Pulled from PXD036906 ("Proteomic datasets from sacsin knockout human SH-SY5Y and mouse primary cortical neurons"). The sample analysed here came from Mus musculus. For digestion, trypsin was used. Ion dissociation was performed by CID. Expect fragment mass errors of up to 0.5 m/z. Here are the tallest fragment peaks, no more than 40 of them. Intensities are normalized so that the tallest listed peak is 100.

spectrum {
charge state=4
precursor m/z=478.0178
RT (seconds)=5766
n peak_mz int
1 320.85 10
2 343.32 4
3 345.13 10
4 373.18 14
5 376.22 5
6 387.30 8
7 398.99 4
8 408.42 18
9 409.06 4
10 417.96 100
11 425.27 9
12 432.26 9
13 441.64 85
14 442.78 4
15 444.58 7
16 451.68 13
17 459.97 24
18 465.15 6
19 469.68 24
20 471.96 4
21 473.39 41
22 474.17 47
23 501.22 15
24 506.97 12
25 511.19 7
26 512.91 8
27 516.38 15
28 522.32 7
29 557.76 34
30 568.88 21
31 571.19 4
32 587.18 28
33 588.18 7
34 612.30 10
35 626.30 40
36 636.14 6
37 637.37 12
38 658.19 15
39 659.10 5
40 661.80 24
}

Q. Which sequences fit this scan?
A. (tmt)-DQYHDILHALTVVR
Assignment confidence: high

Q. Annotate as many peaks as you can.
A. 417.96 (b8^3), 441.64 (b9^3), 474.17 (y4), 626.30 (b8^2), 557.76 (b7^2), 587.18 (y5), 661.80 (b9^2), 568.88 (y10^2), 658.19 (y6), 501.22 (b6^2), 373.18 (y3), 637.37 (y11^2), 345.13 (b1), 387.30 (b4^2), 588.18 (y5 M+1), 511.19 (y9^2), 636.14 (b3), 659.10 (y6 M+1)

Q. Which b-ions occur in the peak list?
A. b1, b3, b4, b6, b7, b8 and b9.

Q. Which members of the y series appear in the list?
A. y3, y4, y5, y6, y9, y10 and y11.

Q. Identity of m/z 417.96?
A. The signal at m/z 417.96 corresponds to b8^3, namely the first 8 residues (DQYHDILH), charge 3+.

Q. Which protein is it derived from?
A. TBC1 domain family member 7 (Tbc1d7, Q9D0K0), residues 83 to 96.